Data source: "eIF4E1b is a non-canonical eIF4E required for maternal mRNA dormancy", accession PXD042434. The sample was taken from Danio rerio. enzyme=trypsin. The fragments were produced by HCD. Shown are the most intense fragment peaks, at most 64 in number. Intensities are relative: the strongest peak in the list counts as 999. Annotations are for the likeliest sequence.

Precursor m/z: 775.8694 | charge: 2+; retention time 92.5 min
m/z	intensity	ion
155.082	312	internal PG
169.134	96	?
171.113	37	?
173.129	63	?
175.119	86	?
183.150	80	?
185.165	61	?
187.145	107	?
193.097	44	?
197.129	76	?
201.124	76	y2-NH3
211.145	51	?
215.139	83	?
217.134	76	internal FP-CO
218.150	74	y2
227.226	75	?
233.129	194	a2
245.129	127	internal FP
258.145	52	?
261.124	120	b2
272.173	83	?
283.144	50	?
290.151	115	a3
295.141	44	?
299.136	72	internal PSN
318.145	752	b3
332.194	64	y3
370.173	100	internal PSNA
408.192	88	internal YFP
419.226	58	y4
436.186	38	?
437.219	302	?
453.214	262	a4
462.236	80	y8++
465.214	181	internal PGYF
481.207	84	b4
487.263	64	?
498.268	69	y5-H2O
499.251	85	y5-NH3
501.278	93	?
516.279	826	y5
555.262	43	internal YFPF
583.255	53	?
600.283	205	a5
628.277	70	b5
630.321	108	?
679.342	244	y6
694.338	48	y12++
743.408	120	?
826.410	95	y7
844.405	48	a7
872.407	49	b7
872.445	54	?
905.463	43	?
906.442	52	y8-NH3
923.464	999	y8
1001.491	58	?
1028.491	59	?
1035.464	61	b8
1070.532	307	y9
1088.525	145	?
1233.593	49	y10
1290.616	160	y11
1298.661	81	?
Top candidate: YPGYFPFYPSNAK
Assignment confidence: confident, 99%
Also possible: n/a
Mods: none
Chemical formula: C78H99N15O19
Error: +0.1 ppm
Protein: ZAR1-like protein (zar1l, E5LCR6)
Position in protein: 14-26
Organism: Danio rerio
Precursor neutral mass: 1549.724 Da
Order not fixed by the main ion series: A12-K13